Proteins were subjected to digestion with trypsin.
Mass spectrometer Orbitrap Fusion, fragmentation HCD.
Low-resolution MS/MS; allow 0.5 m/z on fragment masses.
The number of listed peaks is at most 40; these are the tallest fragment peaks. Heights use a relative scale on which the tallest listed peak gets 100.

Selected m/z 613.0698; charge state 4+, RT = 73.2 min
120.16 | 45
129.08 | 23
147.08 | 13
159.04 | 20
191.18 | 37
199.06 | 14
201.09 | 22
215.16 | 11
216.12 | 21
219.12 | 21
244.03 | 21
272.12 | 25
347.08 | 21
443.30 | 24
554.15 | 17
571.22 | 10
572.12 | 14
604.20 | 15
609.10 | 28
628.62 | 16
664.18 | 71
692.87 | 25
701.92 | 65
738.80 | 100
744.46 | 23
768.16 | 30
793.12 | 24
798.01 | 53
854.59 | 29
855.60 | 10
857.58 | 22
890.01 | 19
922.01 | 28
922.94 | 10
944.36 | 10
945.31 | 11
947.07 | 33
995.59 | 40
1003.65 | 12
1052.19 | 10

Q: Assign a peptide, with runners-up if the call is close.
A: NEAELNALWDSKVKFDELSLK, probability 0.99

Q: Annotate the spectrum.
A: y1 (147.08), y3 (347.08), y10^2+ (604.20), y13^2+ (798.01), y14^2+ (854.59), y15^2+ (890.01), y16^2+ (947.07), y17^2+ (1003.65), b2 (244.03), b17^2+ (995.59), b17^3+ (664.18), b18^2+ (1052.19), b18^3+ (701.92), y1-H2O (129.08), y4-NH3 (443.30), b16-H2O^2+ (922.01), a2 (216.12), Imm-F (120.16), Imm-W (159.04)

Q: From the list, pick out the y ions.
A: y1, y3, y10, y13, y14, y15, y16 and y17.

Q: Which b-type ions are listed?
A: b2, b17 and b18.